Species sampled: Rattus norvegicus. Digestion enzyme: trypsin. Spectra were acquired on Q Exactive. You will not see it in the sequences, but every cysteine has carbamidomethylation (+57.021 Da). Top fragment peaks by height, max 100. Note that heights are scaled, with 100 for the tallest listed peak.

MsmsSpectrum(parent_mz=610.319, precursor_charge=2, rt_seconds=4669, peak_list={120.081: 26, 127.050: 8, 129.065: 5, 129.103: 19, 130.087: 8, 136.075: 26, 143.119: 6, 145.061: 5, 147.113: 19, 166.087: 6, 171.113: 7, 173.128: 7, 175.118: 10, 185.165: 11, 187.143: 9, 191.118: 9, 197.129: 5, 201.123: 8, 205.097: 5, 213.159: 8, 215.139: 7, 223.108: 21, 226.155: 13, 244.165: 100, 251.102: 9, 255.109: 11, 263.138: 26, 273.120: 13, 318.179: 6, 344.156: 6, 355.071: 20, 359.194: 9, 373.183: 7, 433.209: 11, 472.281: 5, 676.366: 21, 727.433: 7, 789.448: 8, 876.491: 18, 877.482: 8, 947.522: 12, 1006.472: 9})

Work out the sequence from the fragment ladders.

The neutral mass of the precursor (m/z 610.319, 2+) is 1218.623 Da.

The y series is read from the C-terminus and starts from water plus a proton (19.018):
y1 147.113: +128.095 = K
y2 244.165: +97.052 = P
y3 359.194: +115.029 = D
y4 472.281: +113.087 = L/I
y6 676.366: +204.085 = a gap that may be F + G (this step gives no order)
y7 789.448: +113.082 = L/I
y8 876.491: +87.043 = S
y9 947.522: +71.031 = A
How far from the last y ion to MH+? 272.11 = a gap that this step does not resolve

b series, N-terminal end first, starting from the mass of a proton (1.007):
b2 145.061: +144.054 = a gap that may be G + S (this step gives no order)
b3 273.120: +128.059 = Q
b4 344.156: +71.036 = A

Sequence with mass gaps: [144.054 Da]QASL[204.085 Da]LDPK. Read L as L or I.

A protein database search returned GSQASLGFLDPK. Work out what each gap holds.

GS weighs 144.053, for the gap of 144.054.
GF weighs 204.090, for the gap of 204.085.
Peptide mass: 1218.624 Da (calculated).

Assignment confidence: 0.99
Explained peaks: 147.11: y1 +K | 244.17: y2 +P | 359.19: y3 +D | 472.28: y4 +L | 676.37: y6 +GF | 789.45: y7 +L | 876.49: y8 +S | 947.52: y9 +A | 145.06: b2 +GS | 273.12: b3 +Q | 344.16: b4 +A | 129.10: y1-H2O | 130.09: y1-NH3 | 226.16: y2-H2O | 127.05: b2-H2O | 255.11: b3-H2O | 143.12: int LG-CO | 171.11: int LG | 173.13: int SL-CO | 201.12: int SL | 205.10: int GF | 433.21: int GFLD | 120.08: imm F